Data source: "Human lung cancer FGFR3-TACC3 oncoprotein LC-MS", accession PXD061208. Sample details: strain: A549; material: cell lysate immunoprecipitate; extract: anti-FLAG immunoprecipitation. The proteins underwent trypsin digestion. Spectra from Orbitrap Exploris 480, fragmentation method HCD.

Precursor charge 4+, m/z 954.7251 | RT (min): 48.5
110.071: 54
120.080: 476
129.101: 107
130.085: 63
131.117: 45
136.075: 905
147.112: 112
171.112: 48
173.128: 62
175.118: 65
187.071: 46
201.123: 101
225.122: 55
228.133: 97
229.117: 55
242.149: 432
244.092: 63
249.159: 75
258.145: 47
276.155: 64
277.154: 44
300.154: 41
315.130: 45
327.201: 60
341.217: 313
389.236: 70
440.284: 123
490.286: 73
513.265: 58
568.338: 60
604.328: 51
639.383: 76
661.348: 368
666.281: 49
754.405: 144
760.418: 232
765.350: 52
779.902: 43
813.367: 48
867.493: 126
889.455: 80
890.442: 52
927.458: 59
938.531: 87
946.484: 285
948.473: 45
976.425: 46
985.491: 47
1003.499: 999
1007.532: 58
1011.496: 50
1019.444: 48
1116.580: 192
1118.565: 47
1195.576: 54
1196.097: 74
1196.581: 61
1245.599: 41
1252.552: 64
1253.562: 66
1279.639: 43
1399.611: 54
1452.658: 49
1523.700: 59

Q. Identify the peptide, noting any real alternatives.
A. LQVVQADIASIDSDAVVHPTNTDFYIGGEVGNTLEK 99%

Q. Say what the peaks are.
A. 147.112 = y1, 276.155 = y2, 389.236 = y3, 490.286 = y4, 604.328 = y5, 661.348 = y6, 760.418 = y7, 889.455 = y8, 946.484 = y9, 1003.499 = y10, 1116.580 = y11, 1279.639 = y12, 242.149 = b2, 341.217 = b3, 440.284 = b4, 568.338 = b5, 639.383 = b6, 754.405 = b7, 867.493 = b8, 938.531 = b9, 1195.576 = b23^2+, 129.101 = y1-H2O, 130.085 = y1-NH3, 258.145 = y2-H2O, 985.491 = y10-H2O, 225.122 = b2-NH3, 1007.532 = b10-H2O, 171.112 = internal-AV, 173.128 = internal-SI-CO, 187.071 = internal-AD, 201.123 = internal-SI, 228.133 = internal-QV, 229.117 = internal-DI, 244.092 = internal-GGE, 249.159 = internal-YI-CO, 277.154 = internal-YI, 300.154 = internal-ADI, 315.130 = internal-QAD, 327.201 = internal-QVV, 110.071 = H immonium, 120.080 = F immonium, 136.075 = Y immonium

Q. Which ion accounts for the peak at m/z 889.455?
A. The signal at m/z 889.455 corresponds to y8, namely the last 8 residues (EVGNTLEK), charge 1+.